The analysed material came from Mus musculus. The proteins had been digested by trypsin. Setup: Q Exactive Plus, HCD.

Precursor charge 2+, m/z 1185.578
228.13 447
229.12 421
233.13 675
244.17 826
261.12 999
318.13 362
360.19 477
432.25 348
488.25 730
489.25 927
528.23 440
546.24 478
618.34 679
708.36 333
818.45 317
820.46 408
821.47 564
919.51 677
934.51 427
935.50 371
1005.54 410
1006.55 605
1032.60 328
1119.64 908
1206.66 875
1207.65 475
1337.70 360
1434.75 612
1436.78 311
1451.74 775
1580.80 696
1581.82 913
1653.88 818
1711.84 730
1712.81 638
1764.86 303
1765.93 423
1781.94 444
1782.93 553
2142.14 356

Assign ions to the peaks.
1119.64 -> y11+; 1206.66 -> y12+; 244.17 -> y2+; 1451.74 -> y14+; 1711.84 -> y16+; 1580.80 -> y15+; 618.34 -> y6+; 919.51 -> y9+; 546.24 -> b5+; 528.23 -> b5-H2O+; 229.12 -> b2+; 318.13 -> int TDT; 1337.70 -> y13+; 432.25 -> y4+; 1032.60 -> y10+; 818.45 -> y8+

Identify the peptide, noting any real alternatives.
1. DLTDTLMENMSSLTSLSVSTPK (99%)

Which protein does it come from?
SCY1-like protein 2 (Scyl2, Q8CFE4), residues 718 to 739.